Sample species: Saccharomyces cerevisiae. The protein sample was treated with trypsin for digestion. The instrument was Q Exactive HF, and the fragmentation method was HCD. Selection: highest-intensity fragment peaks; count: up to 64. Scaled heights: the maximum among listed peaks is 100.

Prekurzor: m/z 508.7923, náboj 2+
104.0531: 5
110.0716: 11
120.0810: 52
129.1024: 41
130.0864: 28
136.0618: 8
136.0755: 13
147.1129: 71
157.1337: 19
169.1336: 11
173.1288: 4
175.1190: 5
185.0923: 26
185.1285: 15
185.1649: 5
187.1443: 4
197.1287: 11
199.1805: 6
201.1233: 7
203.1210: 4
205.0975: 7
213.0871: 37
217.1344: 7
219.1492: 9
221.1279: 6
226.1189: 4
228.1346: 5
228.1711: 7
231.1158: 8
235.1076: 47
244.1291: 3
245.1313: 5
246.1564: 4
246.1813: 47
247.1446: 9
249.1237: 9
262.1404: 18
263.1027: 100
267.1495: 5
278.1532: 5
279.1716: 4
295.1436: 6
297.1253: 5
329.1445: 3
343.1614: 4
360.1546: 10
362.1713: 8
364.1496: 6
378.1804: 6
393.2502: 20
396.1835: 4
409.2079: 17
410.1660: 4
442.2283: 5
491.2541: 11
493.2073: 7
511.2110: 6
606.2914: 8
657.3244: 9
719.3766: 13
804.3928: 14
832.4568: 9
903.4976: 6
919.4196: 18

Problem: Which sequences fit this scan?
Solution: LAILDNVMK, very strong, 99%

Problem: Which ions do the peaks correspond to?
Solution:
- 147.1129: y1
- 278.1532: y2
- 606.2914: y5
- 719.3766: y6
- 832.4568: y7
- 903.4976: y8
- 185.1285: b2
- 129.1024: y1-18
- 130.0864: y1-17
- 157.1337: a2
- 329.1445: internal-DNV
- 343.1614: internal-LDN
- 442.2283: internal-LDNV
- 104.0531: imm. M